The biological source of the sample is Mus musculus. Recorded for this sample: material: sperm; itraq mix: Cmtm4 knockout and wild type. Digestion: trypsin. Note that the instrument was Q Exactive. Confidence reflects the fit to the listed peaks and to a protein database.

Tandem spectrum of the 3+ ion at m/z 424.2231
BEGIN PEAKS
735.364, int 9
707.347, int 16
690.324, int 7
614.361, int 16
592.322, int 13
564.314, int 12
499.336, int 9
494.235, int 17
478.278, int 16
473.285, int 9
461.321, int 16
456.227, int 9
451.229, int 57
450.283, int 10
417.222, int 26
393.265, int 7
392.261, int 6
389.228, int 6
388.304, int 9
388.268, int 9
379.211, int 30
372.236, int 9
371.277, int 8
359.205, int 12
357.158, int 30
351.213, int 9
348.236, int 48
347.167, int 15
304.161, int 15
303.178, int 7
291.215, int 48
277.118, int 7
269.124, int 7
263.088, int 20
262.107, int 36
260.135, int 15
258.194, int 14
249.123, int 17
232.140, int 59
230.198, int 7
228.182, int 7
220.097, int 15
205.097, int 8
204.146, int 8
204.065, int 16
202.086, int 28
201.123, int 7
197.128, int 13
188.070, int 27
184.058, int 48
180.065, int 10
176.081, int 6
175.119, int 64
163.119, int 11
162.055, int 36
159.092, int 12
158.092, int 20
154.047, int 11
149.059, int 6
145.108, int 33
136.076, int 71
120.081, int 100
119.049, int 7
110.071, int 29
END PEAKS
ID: (+144.10)-SFVNDIFER - 99%
Mass error: -0.1 ppm
Backbone bonds with an ion: 8 of 8
Peptide ends: one end was not made by the enzyme
Identified fragments: 120.081 -> Imm-F, 145.108 -> intact tag, 158.092 -> y(1)-NH3, 175.119 -> y(1), 204.146 -> a(1), 232.140 -> b(1), 304.161 -> y(2), 351.213 -> a(2), 379.211 -> b(2), 450.283 -> a(3), 451.229 -> y(3), 478.278 -> b(3), 564.314 -> y(4), 592.322 -> b(4), 690.324 -> b(5)-NH3, 707.347 -> b(5)